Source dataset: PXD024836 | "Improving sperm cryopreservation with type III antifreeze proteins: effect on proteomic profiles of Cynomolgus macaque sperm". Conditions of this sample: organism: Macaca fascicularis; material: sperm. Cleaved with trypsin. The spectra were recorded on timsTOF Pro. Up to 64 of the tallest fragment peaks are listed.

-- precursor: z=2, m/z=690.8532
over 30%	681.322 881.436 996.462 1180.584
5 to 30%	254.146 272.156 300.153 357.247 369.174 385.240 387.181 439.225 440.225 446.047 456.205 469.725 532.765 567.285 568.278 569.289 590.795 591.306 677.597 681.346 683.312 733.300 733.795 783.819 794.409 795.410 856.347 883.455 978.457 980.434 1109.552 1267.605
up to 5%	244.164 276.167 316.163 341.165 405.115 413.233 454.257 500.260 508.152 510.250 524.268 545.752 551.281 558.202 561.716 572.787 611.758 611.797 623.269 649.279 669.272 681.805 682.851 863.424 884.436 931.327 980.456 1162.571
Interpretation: ISAIDSLNQYTR (0.99)
Monoisotopic mass: 1379.7045 Da
Error: -9.2 ppm
Bond coverage: 10 of 11
Order not shown by the fragments: T11-R12
Fragment ions:
276.167  y2
439.225  y3
567.285  y4
681.322  y5
794.409  y6
881.436  y7
996.462  y8
1109.552  y9
1180.584  y10
590.795  y10++
1267.605  y11
272.156  b3
385.240  b4
500.260  b5
863.424  y7-H2O
978.457  y8-H2O
1162.571  y10-H2O
254.146  b3-H2O
569.289  b6-H2O
244.164  a3
357.247  a4
300.153  internal-AID
387.181  internal-SAID